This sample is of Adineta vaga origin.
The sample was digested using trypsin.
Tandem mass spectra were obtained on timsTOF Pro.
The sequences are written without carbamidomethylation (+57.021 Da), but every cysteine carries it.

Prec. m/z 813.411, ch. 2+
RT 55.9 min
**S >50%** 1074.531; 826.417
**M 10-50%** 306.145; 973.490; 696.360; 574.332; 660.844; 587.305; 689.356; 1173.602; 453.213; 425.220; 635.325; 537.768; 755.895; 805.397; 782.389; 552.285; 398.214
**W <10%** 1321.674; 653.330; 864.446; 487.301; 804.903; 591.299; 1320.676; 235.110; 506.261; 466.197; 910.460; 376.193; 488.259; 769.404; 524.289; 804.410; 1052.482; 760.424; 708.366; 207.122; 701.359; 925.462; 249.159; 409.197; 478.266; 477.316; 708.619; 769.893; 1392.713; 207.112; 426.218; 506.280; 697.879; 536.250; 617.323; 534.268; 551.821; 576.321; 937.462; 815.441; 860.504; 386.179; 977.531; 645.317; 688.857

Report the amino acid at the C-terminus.
Arginine [R].

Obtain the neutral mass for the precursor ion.
The m/z less the proton mass (1.00728), all multiplied by 2, is 1624.807 Da.

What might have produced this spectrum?
SFAFVTFHDSNVVR
Confidence: secure

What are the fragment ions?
[(207.112, "a2"), (235.110, "b2"), (306.145, "b3"), (425.220, "a4"), (453.213, "b4"), (487.301, "y4"), (524.289, "a5"), (534.268, "b5-H2O"), (537.768, "y9++"), (552.285, "b5"), (574.332, "y5"), (587.305, "y10++"), (635.325, "b6-H2O"), (653.330, "b6"), (660.844, "y11++"), (689.356, "y6"), (696.360, "y12++"), (769.893, "y13++"), (782.389, "b7-H2O"), (804.410, "p-H2O++"), (804.903, "p-NH3++"), (805.397, "p-NH3++ iso1"), (826.417, "y7"), (937.462, "b8"), (973.490, "y8"), (1052.482, "b9"), (1074.531, "y9"), (1173.602, "y10"), (1320.676, "y11"), (1321.674, "y11 iso1")]